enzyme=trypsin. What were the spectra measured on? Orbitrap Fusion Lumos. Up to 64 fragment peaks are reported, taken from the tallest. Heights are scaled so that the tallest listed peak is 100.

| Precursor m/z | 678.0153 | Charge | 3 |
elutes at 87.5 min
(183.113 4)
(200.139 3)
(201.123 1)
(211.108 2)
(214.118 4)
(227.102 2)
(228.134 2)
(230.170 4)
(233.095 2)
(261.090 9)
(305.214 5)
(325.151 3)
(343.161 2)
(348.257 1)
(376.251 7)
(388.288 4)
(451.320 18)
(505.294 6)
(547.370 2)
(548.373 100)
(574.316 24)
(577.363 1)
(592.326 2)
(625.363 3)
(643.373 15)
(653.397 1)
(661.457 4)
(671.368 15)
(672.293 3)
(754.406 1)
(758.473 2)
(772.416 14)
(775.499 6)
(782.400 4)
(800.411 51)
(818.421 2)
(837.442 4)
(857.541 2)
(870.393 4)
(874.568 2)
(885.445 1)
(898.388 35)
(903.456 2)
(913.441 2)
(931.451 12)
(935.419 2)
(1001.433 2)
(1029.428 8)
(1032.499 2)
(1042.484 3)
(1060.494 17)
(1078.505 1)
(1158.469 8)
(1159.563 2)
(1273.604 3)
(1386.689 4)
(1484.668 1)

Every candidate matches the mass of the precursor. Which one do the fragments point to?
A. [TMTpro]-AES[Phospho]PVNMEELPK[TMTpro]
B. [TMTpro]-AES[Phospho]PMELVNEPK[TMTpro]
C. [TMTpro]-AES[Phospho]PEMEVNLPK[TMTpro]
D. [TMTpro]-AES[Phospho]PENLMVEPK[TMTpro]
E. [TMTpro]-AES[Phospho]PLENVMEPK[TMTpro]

The answer is C. The number of matched b and y ions is 7 for A, 7 for B, 12 for C, 7 for D and 6 for E.

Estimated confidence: firm
Assignments: NL-CO internal (200.139); VN internal (214.118); PE internal (227.102); NL internal (228.134); EM-CO internal (233.095); EM internal (261.090); intact tag (305.214); EVN-H2O internal (325.151); EVN internal (343.161); a1 (348.257); b1 (376.251); y1 (451.320); b2 (505.294); y2 (548.373); b3-H3PO4 (574.316); y3 (661.457); b4-H3PO4 (671.368); b3 (672.293); y4-NH3 (758.473); y4 (775.499); b5-H3PO4 (800.411); y5-NH3 (857.541); a5 (870.393); y5 (874.568); b5 (898.388); b6-H3PO4 (931.451); a6 (1001.433); b6 (1029.428); b7-H3PO4 (1060.494); b7 (1158.469); b8-H3PO4 (1159.563); b9-H3PO4 (1273.604); b10-H3PO4 (1386.689); b10 (1484.668)